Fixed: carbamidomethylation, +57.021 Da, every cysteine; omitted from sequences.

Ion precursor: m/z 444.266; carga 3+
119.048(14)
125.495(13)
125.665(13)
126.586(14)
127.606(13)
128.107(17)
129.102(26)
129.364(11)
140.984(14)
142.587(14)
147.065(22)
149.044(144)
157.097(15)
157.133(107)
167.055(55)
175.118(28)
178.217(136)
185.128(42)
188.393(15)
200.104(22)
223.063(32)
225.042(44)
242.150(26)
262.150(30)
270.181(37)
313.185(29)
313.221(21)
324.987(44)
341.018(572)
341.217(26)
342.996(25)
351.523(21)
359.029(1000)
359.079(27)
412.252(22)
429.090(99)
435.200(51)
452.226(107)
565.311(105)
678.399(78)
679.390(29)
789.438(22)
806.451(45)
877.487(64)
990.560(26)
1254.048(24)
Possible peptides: {"ALGVLAQLIW[Trp->Kynurenin]SR": "90%"}
Calculated monoisotopic mass: 1329.7769 Da
Share of listed intensity explained: 25%
Bond coverage: 10 of 11
Protein: Citrate synthase, mitochondrial (CS, O75390)
Protein positions: 429-440
Organism: Homo sapiens
Residues the ladder does not order: A1-L2
Peaks accounted for:
- a2, 157.13
- y1, 175.12
- b2, 185.13
- b3, 242.15
- y2, 262.15
- int LGV, 270.18
- int LAQ, 313.19
- a4, 313.22
- b4, 341.22
- int VLAQ, 412.25
- y3-NH3, 435.20
- y3, 452.23
- y4, 565.31
- y5, 678.40
- y6, 806.45
- y7, 877.49
- y8, 990.56

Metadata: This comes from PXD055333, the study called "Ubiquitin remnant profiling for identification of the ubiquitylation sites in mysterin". The biological source of the sample is Homo sapiens. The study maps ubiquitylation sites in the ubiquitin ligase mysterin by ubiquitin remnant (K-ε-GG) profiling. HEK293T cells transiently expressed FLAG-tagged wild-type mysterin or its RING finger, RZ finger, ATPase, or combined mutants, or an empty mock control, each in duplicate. Enzyme: trypsin. How were the spectra acquired? On Orbitrap Fusion Lumos, using HCD.